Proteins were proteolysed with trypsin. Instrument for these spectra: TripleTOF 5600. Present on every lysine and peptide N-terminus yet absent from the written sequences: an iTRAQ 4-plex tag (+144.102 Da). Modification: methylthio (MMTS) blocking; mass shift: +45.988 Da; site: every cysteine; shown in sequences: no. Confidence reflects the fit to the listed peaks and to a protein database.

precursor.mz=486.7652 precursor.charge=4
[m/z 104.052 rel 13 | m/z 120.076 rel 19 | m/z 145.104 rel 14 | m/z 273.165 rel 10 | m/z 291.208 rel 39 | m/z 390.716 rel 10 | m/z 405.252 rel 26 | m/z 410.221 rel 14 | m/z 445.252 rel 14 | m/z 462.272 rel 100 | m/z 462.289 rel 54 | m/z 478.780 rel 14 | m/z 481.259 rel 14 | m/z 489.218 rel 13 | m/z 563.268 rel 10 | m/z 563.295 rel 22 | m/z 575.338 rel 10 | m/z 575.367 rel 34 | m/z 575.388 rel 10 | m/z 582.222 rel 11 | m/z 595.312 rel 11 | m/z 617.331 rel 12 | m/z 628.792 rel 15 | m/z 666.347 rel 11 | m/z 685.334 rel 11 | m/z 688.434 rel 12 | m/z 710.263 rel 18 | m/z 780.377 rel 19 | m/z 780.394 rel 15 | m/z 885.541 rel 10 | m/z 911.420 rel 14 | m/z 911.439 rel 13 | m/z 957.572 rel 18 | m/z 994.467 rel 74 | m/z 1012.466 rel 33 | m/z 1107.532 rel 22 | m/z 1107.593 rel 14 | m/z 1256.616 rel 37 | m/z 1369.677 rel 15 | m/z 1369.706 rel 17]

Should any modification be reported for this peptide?
No, none.

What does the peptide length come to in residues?
15 residues long.

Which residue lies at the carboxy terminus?
Lysine, written K.

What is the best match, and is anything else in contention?
- QHANANMTIMLIGNK (confidence 0.99)

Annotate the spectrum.
462.272 y3
994.467 b8-18
291.208 y1
1256.616 b10
575.367 y4
1012.466 b8
405.252 y2
1107.532 b9-18
780.394 b6
628.792 b10^2+
1369.677 b11
481.259 b3
410.221 b2
445.252 y3-17
911.420 b7
104.052 imm(M)
688.434 y5
595.312 b4
685.334 b11^2+
666.347 b5
273.165 b1
563.268 b9^2+